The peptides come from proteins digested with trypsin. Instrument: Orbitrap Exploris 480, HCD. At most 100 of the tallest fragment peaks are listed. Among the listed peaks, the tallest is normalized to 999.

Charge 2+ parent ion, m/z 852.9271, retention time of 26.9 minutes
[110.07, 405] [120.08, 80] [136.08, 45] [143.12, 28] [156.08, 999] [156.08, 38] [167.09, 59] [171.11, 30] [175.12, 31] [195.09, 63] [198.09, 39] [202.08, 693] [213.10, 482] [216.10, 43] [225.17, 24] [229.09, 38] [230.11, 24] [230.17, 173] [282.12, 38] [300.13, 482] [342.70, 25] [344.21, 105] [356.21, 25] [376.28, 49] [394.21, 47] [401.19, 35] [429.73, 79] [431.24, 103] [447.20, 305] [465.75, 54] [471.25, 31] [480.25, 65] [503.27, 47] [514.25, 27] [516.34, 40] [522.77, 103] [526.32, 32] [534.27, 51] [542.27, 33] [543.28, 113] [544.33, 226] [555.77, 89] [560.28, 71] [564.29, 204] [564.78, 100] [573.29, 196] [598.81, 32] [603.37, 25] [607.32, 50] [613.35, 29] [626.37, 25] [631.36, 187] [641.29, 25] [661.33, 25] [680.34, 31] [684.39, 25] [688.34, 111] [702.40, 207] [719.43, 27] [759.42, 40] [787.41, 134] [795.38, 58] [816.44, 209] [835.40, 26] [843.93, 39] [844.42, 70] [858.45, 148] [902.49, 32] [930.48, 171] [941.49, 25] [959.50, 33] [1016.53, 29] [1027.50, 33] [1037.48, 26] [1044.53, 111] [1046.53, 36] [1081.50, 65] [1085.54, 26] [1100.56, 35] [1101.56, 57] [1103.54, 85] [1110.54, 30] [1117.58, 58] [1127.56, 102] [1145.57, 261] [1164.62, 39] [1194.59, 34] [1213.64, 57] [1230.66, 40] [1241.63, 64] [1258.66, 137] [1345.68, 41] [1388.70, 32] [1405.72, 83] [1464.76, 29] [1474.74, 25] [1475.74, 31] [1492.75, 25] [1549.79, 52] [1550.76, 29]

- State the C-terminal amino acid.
  H (histidine).

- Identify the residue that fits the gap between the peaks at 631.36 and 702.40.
  It works out to 71.04, which fits alanine (A) (residue mass 71.04).

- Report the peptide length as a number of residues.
  Residue count: 14.

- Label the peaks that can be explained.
  y1 156.08; y2 213.10; y3 300.13; y4 447.20; y5 560.28; y6 661.33; b1 344.21; b2 431.24; b3 544.33; b4 631.36; b5 702.40; b6 816.44; b7 930.48; b8 1044.53; b9 1145.57; b10 1258.66; b11 1405.72; b12 1492.75; b13 1549.79; y2-H2O 195.09; y3-H2O 282.12; y5-H2O 542.27; b3-H2O 526.32; b4-H2O 613.35; b5-H2O 684.39; b8-NH3 1027.50; b9-H2O 1127.56; b10-NH3 1241.63; b11-NH3 1388.70; b12-H2O 1474.74; b12-NH3 1475.74; a3 516.34; a7 902.49; a8 1016.53; a9 1117.58; a10 1230.66; a12 1464.76; precursor-H2O²⁺ 843.93; precursor-NH3²⁺ 844.42; internal-NT-H2O 198.09; internal-NT 216.10; internal-NN 229.09; imm H 110.07; imm F 120.08; whole tag 230.17

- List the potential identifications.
  [TMT6plex]-NSLSANNNTLFSGH
Confidence: 99%
Runners-up: -

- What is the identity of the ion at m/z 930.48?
  The identity of the m/z 930.48 peak is b7: the first 7 residues (NSLSANN), charge 1+.

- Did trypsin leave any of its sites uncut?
  Zero.

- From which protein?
  Porin (EU348_17220, A0A411DR30, Chryseobacterium indologenes), residues 183 to 196.